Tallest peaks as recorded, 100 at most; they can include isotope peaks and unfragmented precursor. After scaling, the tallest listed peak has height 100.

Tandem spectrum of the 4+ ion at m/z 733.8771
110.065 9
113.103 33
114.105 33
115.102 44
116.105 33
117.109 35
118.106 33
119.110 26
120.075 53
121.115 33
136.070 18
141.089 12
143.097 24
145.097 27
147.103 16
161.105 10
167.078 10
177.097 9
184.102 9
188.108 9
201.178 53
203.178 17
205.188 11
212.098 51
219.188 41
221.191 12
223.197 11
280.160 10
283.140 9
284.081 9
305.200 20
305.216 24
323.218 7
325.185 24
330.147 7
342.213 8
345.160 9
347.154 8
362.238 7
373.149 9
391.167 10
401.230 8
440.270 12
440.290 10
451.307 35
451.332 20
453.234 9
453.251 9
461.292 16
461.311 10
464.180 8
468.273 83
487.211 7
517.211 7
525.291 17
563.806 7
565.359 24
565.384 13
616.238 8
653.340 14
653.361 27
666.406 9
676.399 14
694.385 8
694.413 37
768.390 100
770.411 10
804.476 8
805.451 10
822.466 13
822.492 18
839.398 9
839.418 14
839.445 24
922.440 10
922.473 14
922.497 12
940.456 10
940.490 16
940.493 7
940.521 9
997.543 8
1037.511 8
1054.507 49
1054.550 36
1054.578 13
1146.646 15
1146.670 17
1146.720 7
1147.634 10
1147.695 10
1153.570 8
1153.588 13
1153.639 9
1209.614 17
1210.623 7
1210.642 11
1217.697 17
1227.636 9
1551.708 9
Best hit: [+304.2054]-YGQDATNVGDEGGFAPNIQENK[+304.2054] (99%)
Mods: an iTRAQ 8-plex tag on the N-terminus and an iTRAQ 8-plex tag on K22 | Chemical formula: C112[13C]14H194N34[15N]2O44 | Monoisotopic mass: 2931.4460 Da | Intensity explained: 43% | Bond coverage: 13 of 21 | Order not shown by the fragments: G9-F14, P16-I18, N21-K22
Matched peaks: 768.390 (b4), 468.273 (b1), 1054.507 (b7), 115.102 (reporter), 694.413 (y3), 117.109 (reporter), 116.105 (reporter), 114.105 (reporter), 121.115 (reporter), 113.103 (reporter), 118.106 (reporter), 653.361 (b3), 119.110 (reporter), 565.359 (y2), 305.216 (cleaved tag), 1217.697 (y8), 525.291 (b2), 1146.646 (y7), 839.418 (b5), 922.473 (b6-H2O), 676.399 (y3-H2O), 822.466 (y4), 1153.588 (b8), 940.456 (b6), 805.451 (y4-NH3), 440.290 (a1), 283.140 (APN internal), 1551.708 (b13-NH3)

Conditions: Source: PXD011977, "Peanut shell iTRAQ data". Species sampled: Arachis hypogaea. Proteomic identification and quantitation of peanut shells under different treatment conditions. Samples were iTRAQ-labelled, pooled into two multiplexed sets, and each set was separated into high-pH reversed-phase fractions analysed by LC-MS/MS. Sample conditions: run type: fraction series; material: shell; extract: high-pH reversed-phase peptide fraction; itraq channels: mixed treatment conditions. Protein cleavage by trypsin. MS instrument: TripleTOF 5600.